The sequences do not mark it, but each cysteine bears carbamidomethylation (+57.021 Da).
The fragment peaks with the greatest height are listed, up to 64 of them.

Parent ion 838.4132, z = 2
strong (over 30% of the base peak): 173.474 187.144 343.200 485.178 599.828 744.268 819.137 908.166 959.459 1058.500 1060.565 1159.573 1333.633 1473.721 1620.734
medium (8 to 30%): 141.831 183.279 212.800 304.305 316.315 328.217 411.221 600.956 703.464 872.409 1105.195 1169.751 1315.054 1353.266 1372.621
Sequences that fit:
1. TIQSSTVSSCITTYK (prob. 90%)
Bonds covered: 6 of 14 | Precursor neutral mass: 1674.812 Da
Assignments: 187.144 is a2; 959.459 is y8; 1333.633 is y12; 1058.500 is y9; 343.200 is b3; 1159.573 is y10; 411.221 is y3; 872.409 is y7

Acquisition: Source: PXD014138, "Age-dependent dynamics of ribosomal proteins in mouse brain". The sample analysed here came from Mus musculus. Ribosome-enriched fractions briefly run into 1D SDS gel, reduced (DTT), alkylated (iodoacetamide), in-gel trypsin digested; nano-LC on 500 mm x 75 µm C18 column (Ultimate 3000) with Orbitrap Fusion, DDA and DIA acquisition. Proteolytic enzyme: trypsin. Instrument: Orbitrap Fusion.